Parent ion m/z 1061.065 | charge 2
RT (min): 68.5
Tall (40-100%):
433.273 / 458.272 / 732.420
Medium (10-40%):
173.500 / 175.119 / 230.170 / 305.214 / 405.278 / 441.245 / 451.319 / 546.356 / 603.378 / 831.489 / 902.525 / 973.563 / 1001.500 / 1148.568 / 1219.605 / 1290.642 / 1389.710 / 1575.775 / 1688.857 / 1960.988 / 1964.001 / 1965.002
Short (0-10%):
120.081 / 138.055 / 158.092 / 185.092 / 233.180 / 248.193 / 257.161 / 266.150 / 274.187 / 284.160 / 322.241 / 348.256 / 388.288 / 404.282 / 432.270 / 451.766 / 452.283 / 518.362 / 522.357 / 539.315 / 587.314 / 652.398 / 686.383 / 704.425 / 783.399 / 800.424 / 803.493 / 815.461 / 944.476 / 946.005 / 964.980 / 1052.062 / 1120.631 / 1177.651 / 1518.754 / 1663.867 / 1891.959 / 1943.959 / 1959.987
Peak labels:
120.081,imm F
158.092,y1-NH3+
175.119,y1+
185.092,internal-PS
257.161,y2-NH3+
266.150,internal-PSV-H2O
274.187,y2+
284.160,internal-PSV
305.214,tag ion
405.278,a1+
433.273,b1+
441.245,y4-NH3+
458.272,y4+
518.362,a2+
546.356,b2+
587.314,y5+
603.378,b3+
686.383,y6+
704.425,a4+
732.420,b4+
783.399,y7-NH3+
800.424,y7+
803.493,a5+
831.489,b5+
902.525,b6+
944.476,y9+
973.563,b7+
1001.500,y10+
1052.062,precursor-H2O++
1120.631,b8+
1148.568,y11+
1177.651,b9+
1219.605,y12+
1290.642,y13+
1389.710,y14+
1518.754,y15+
1575.775,y16+
1663.867,b14+
1688.857,y17+
Candidate sequences: {"[TMTpro]-QLGEVAAFGGSNVEPSVR": "99%"}
Elemental formula: C86[13C]7H150N24[15N]2O30
Calculated mass: 2120.1187 Da
Matched intensity: 77%
Backbone bonds with an ion: 15 of 17
From protein: Dystrophin-related protein 2 (Drp2, Q9EPA0)
Residues: 544-561

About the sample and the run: This one is from Rattus norvegicus. Recorded for this sample: material: whole brain. Peptides were produced with trypsin as the protease. The peptide ions were fragmented by HCD; the mass spectrometer was Orbitrap Fusion.